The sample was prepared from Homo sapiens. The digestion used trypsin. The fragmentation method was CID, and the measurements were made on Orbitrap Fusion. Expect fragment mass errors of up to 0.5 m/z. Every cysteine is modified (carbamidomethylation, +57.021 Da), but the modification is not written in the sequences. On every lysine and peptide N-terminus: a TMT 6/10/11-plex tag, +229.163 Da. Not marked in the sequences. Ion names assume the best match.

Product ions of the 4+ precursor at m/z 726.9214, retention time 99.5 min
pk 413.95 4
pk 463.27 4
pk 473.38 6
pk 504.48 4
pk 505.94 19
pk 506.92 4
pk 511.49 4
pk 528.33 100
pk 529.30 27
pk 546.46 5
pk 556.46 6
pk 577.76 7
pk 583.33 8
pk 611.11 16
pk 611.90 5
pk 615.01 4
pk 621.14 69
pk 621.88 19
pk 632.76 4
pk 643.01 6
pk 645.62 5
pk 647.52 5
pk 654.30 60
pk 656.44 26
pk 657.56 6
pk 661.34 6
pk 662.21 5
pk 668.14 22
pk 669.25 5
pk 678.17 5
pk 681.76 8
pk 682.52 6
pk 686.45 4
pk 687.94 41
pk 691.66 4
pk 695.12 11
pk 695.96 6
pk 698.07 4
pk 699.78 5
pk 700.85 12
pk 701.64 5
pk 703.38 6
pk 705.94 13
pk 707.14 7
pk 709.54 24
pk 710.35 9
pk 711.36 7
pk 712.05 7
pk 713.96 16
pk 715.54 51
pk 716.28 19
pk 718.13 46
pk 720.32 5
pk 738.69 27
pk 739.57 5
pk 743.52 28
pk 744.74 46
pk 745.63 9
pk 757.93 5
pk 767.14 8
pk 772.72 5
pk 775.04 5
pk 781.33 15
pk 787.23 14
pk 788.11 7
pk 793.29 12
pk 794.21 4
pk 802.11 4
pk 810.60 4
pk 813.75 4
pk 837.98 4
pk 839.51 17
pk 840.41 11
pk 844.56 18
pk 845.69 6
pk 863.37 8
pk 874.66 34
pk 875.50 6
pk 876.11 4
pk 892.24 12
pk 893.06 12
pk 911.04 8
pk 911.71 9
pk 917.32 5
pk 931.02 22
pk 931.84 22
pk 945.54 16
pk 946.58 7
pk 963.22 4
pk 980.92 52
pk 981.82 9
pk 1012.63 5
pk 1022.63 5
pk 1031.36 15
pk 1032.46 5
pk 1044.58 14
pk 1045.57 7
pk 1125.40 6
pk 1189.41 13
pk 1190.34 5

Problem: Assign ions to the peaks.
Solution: y4 (528.33); y5 (656.44); y6 (743.52); y7 (844.56); y8 (945.54); y9 (1044.58); b3 (556.46); b5²⁺ (505.94); b7²⁺ (611.11); b8²⁺ (668.14); b10²⁺ (767.14); b11²⁺ (810.60); b12²⁺ (874.66); b13²⁺ (931.02); b14²⁺ (980.92); b15²⁺ (1031.36); b18²⁺ (1189.41); y4 isotope (529.30); y5 isotope (657.56); y7 isotope (845.69); y8 isotope (946.58); y9 isotope (1045.57)

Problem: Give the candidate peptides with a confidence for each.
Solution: QVVPKPINPTSQIVTTSQPQQR
Conf.: 99%